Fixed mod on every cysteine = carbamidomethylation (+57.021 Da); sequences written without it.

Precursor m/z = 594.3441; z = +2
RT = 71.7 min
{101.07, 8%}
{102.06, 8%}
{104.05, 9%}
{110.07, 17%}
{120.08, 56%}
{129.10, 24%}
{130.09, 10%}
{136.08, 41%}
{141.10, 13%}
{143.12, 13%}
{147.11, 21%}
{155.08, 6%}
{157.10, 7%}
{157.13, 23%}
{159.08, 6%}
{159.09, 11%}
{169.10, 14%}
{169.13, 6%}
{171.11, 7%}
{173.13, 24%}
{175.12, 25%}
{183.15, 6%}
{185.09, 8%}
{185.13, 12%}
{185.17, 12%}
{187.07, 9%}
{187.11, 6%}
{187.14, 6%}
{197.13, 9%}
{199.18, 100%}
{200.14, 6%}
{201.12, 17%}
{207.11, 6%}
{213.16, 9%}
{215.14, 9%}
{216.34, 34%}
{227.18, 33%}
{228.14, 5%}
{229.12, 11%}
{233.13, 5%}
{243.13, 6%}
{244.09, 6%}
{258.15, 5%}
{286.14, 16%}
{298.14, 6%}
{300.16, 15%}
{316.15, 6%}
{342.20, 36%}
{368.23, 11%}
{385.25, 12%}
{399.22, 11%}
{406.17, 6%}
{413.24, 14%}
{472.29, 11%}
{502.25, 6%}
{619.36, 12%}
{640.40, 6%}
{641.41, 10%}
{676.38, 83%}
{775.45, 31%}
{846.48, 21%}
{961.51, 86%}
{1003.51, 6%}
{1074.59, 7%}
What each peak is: 120.08: immonium F; 129.10: internal VG-CO; 143.12: internal AV-CO; 157.10: internal VG; 159.08: internal DA-CO; 171.11: internal AV; 175.12: y1; 185.09: internal SP; 187.07: internal DA; 199.18: a2; 201.12: internal ID-CO; 227.18: b2; 228.14: internal AVG; 229.12: internal ID; 286.14: internal DAV; 300.16: internal IDA; 342.20: b3; 368.23: y3-NH3; 385.25: y3; 399.22: internal IDAV; 413.24: b4; 472.29: y4; 619.36: y5; 676.38: y6; 775.45: y7; 846.48: y8; 961.51: y9; 1074.59: y10
Match: LIDAVGFSPLR (very strong)
Elemental formula: C55H90N14O15 | Calculated monoisotopic mass: 1186.6710 Da | Precursor error: +2.2 ppm | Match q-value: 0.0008 | Order taken from the database: P9-L10

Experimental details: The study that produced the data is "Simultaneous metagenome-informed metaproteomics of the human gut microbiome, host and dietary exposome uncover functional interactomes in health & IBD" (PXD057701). The study covers Homo sapiens and Mus musculus. The digesting enzyme was trypsin. Frag. method: HCD.